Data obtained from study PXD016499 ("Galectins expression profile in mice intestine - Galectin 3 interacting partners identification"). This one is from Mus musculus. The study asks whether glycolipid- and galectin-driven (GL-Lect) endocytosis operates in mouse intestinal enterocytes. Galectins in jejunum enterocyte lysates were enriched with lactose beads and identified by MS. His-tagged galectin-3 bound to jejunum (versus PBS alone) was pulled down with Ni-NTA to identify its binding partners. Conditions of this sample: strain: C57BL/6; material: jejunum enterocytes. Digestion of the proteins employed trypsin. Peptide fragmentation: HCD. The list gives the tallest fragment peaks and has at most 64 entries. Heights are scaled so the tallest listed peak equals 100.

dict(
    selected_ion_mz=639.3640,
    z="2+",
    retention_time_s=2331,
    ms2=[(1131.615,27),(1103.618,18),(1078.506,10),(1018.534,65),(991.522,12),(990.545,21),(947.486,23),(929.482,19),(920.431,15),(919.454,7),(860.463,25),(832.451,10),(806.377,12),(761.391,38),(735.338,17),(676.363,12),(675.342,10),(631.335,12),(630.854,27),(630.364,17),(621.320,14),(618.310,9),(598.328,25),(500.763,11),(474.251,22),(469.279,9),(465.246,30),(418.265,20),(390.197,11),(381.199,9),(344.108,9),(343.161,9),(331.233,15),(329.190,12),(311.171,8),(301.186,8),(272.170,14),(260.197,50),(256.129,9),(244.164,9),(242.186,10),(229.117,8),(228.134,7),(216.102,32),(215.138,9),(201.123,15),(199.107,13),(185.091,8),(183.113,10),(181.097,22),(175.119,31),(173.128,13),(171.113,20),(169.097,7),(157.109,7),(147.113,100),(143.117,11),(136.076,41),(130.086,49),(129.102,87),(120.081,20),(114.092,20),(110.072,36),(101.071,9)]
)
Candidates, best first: {"RIQAEYVSALK": 0.99}
Formula: C57H96N16O17
Calculated mass: 1276.7139 Da
Precursor mass error: -0.4 ppm
Matched intensity: 59%
Bonds covered: 7 of 10
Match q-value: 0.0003
Source protein: Methylmalonic aciduria type A homolog, mitochondrial (Mmaa, Q8C7H1)
Annotation: immonium Q at 101.071 | y1-H2O+ at 129.102 | y1-NH3+ at 130.086 | immonium Y at 136.076 | y1+ at 147.113 | y2-H2O+ at 242.186 | y2+ at 260.197 | y3+ at 331.233 | b6++ at 381.199 | y4+ at 418.265 | b8-H2O++ at 465.246 | b4+ at 469.279 | b8++ at 474.251 | b9-H2O++ at 500.763 | b5+ at 598.328 | p-H2O++ at 630.364 | p-NH3++ at 630.854 | b6+ at 761.391 | b7+ at 860.463 | b8-H2O+ at 929.482 | b8+ at 947.486 | y9-NH3+ at 991.522 | b9+ at 1018.534 | y10-H2O+ at 1103.618 | b10+ at 1131.615